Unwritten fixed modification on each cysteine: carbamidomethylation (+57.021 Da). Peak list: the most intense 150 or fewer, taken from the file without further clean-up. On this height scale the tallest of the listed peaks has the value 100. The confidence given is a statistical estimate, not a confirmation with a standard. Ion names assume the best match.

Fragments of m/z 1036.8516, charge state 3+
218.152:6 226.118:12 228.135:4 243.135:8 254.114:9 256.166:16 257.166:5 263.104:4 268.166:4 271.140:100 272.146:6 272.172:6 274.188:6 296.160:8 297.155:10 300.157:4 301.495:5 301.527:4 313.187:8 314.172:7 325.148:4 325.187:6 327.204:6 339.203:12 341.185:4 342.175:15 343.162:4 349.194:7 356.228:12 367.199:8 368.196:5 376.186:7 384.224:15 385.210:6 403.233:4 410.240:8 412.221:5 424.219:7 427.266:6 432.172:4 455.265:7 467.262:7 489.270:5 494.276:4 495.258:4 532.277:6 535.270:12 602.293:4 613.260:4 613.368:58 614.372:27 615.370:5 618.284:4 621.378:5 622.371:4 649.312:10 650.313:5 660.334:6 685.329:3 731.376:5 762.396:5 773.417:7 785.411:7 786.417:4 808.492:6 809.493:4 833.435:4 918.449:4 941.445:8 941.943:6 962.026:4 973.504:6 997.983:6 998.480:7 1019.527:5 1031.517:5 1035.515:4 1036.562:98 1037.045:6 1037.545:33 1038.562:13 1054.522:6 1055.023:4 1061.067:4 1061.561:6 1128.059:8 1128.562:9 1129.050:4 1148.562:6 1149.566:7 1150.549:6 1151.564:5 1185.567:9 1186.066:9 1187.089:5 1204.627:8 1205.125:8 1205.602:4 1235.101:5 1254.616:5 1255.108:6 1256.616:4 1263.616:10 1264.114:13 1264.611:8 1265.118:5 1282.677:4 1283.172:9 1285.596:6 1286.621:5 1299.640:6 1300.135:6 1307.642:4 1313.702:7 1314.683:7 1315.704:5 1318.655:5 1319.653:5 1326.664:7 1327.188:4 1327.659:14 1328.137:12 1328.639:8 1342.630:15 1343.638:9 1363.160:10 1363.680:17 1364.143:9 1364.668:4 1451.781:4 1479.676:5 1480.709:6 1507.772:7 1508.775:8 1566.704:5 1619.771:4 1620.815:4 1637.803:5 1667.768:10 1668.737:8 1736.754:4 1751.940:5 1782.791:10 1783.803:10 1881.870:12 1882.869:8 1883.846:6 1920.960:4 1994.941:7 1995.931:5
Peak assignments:
y2 +AK	218.152
y3 +M	349.194
y4 +W	535.270
y5 +N	649.312
y6 +L	762.396
y7 +A	833.435
y10 +NSN	1148.562
y11 +H	1285.596
y12 +G	1342.630
y13 +H	1479.676
y14 +S	1566.704
y15 +T	1667.768
y16 +D	1782.791
y17 +V	1881.870
y17²⁺	941.445
y18 +I	1994.941
y18²⁺	997.983
y19²⁺ +L	1054.522
y20²⁺ +F	1128.059
y21²⁺ +D	1185.567
y22²⁺ +V	1235.101
y23²⁺ +G	1263.616
y25²⁺ +GA	1327.659
y26²⁺ +A	1363.160
b3 +AQA	271.140
b4 +L	384.224
b5 +A	455.265
y23-H2O²⁺	1254.616
y25-H2O²⁺	1318.655
b3-NH3	254.114
b4-NH3	367.199
b6-H2O	494.276
b6-NH3	495.258
a4	356.228
a5	427.266
internal-AGV	228.135
internal-QAL	313.187
internal-AGVD	343.162
internal-DFL	376.186
internal-NWM	432.172
internal-DFLI	489.270
b3 iso1	272.146
y5 iso1	650.313
y17²⁺ iso1	941.943
y18²⁺ iso1	998.480
y19²⁺ iso1	1055.023
y20²⁺ iso1	1128.562
y10 iso1	1149.566
y21²⁺ iso1	1186.066
y23-H2O²⁺ iso1	1255.108
y23²⁺ iso1	1264.114
y23²⁺ iso2	1264.611
y23²⁺ iso3	1265.118
y12 iso1	1343.638
y16 iso1	1783.803
y17 iso1	1882.869
y18 iso1	1995.931
Leading candidate: AQALAGAGVDFLIVDTSHGHNSNALNWMAK (99%)
Modifications: none
Elemental formula: C136H210N40O42S
Calculated mass: 3107.5247 Da
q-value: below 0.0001
Stretches of unproven order: A1-A3, G6-A7, N21-N23, A29-K30
Likely co-fragmented peptide: AALEASGVSAESIGLLEGHGTGTLVGDPIEVR (3+, m/z 1035.88): b3 256.166, y2 274.188, b4 385.210, y3 403.233, y5 613.368, y7 785.411, y13 1313.702

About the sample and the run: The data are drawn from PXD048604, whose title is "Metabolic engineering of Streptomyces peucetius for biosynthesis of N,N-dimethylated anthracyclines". Material from Streptomyces peucetius subsp. caesius was analysed. The digesting enzyme was trypsin. MS2 spectra: HCD, acquired on Q Exactive HF.